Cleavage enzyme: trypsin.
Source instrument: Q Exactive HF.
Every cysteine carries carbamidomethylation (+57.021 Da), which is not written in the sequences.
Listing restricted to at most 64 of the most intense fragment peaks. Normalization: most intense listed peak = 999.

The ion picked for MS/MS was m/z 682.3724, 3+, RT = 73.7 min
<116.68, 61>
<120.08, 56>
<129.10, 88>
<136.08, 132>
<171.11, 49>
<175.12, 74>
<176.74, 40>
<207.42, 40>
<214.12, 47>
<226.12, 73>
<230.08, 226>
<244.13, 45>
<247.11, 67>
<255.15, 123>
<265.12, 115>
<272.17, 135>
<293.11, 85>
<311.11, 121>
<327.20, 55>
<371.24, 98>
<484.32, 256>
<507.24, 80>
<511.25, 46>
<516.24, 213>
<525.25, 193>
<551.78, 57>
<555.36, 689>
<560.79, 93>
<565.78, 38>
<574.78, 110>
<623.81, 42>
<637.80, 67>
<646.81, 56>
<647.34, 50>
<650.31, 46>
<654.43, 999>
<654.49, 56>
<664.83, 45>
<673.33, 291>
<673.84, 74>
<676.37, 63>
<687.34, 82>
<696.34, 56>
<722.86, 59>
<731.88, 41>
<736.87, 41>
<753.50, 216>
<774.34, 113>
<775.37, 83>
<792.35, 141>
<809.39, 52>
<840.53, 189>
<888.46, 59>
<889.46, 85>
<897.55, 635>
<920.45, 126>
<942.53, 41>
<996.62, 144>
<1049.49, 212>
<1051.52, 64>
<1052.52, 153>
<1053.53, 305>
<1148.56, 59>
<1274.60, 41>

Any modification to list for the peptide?
No, none.

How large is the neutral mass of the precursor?
The expression (m/z − 1.00728) × 3 evaluates to 2044.095 Da.

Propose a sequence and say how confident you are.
{"EYVREDKEVGSVVAIVPR": "99%"}

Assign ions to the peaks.
imm Y (136.08), internal VA (171.11), y1 (175.12), internal DK (244.13), y2-NH3 (255.15), a2 (265.12), y2 (272.17), b2 (293.11), y3 (371.24), y4 (484.32), b8-H2O++ (516.24), b8++ (525.25), y5 (555.36), b9-H2O++ (565.78), b9++ (574.78), b11-H2O++ (637.80), b11++ (646.81), y6 (654.43), precursor-H2O+++ (676.37), b12-H2O++ (687.34), b12++ (696.34), b13-H2O++ (736.87), y7 (753.50), b6-H2O (774.34), b6 (792.35), y8 (840.53), y9 (897.55), b7 (920.45), y10 (996.62), b8 (1049.49), b9 (1148.56), b11-H2O (1274.60)